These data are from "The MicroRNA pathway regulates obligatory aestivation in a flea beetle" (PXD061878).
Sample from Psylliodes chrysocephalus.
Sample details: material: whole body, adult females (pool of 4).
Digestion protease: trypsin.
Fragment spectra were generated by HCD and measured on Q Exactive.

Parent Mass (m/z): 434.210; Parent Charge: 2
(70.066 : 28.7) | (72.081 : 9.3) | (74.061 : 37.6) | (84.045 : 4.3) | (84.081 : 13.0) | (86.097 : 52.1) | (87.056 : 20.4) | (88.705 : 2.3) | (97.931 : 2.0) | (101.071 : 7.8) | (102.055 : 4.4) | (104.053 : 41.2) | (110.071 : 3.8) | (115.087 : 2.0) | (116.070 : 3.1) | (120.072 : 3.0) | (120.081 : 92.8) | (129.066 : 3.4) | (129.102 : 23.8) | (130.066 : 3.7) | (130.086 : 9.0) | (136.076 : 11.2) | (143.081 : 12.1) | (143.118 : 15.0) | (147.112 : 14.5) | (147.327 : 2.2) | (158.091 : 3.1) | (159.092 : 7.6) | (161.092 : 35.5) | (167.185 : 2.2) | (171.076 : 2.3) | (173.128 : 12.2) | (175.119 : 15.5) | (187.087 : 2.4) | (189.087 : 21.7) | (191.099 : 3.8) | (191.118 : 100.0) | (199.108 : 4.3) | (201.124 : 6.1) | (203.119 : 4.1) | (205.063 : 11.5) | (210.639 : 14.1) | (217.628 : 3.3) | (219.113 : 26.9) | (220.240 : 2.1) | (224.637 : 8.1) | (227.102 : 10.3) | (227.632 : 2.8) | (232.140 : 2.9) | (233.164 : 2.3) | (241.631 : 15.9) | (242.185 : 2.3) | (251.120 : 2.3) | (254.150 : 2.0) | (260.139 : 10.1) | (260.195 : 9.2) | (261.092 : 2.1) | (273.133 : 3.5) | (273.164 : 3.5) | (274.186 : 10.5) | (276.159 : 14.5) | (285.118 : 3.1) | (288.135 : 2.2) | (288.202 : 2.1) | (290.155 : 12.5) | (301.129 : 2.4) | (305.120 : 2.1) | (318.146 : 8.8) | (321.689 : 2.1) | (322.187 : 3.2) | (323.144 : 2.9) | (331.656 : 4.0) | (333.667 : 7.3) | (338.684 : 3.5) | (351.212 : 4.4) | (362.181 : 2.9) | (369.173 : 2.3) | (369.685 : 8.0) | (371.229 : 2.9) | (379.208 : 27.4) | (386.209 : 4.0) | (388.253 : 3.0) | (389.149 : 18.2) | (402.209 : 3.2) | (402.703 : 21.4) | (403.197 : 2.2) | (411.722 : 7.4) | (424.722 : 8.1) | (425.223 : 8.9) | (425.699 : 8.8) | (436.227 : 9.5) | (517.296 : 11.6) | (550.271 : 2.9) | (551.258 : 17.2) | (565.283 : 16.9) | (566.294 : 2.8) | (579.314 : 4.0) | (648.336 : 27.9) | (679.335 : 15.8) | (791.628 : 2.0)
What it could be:
1. TSNWGFR, fairly high
PTMs: none; Molecular formula: C39H54N12O11; Monoisotopic mass: 866.4035 Da; Matched intensity: 29%; Cleavages seen: 5 of 6; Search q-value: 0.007; Protein: PDZ domain-containing protein (PSYICH_LOCUS8393, A0A9P0D251); Neutral mass: 866.405 Da
Fragment annotation:
74.061: a1
87.056: imm(N)
120.081: imm(F)
158.091: y1-17
159.092: imm(W)
161.092: a2
171.076: b2-18
175.119: y1
189.087: b2
285.118: b3-18
322.187: y2
331.656: y5-17^2+
362.181: y3-17
379.208: y3
425.699: precursor-17^2+
565.283: y4
679.335: y5